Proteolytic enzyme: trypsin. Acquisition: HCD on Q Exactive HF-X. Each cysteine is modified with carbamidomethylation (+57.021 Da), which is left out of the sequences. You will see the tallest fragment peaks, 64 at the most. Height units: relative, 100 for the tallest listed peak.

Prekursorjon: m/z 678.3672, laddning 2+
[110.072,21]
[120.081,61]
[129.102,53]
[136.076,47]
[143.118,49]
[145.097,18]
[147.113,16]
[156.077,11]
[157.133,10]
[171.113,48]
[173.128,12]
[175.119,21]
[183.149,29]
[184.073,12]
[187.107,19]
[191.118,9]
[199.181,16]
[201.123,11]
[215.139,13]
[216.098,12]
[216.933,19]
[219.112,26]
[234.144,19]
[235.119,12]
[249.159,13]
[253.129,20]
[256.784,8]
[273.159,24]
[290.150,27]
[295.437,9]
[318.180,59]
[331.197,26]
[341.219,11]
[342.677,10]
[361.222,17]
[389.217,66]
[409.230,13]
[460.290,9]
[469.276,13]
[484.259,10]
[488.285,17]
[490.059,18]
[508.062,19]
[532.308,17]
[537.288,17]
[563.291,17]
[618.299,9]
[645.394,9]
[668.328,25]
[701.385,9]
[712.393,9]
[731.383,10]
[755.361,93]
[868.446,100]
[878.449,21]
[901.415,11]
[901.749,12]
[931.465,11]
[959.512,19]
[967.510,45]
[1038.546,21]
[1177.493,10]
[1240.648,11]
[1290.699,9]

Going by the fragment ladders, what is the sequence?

Precursor: m/z 678.3672; charge: 2+; neutral mass: 1354.720 Da.

From the C-terminus, the y series, with water plus one proton (19.018) as its origin:
y1 156.077: +137.059 = H
y2 253.129: +97.052 = P
y3 409.230: +156.101 = R
y4 537.288: +128.058 = Q
y5 668.328: +131.040 = M
y6 755.361: +87.033 = S
y7 868.446: +113.085 = L/I
y8 967.510: +99.064 = V
y9 1038.546: +71.036 = A
Interval from the last y ion to the full peptide (MH+): 317.18 = a stretch of undetermined residues

Stepping through the b ions from the N-terminus, beginning from a proton (1.007):
b2 171.113: +170.106 = perhaps A + V, or G + L/I (order unknown)
b3 318.180: +147.067 = F
b4 389.217: +71.037 = A
b5 488.285: +99.068 = V

So far the sequence reads [gap 170.106]FAVLSMQRPH, with masses in place of the unread parts. Mass does not tell L from I, so L stands for either.

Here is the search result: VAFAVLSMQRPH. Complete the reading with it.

- VA: calculated 170.106, observed 170.106
The peptide's calculated mass is 1354.718 Da.

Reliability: very high, 99%
Identified fragments:
ion	m/z
imm. H	110.072
imm. F	120.081
a2	143.118
y1	156.077
b2	171.113
int(LS-CO)	173.128
int(AF-CO)	191.118
int(LS)	201.123
int(AF)	219.112
y2-H2O	235.119
y2	253.129
int(AFA)	290.150
b3	318.180
a4	361.222
b4	389.217
y3	409.230
a5	460.290
y8^2	484.259
b5	488.285
y4	537.288
y5	668.328
y6	755.361
y7	868.446
y8	967.510
y9	1038.546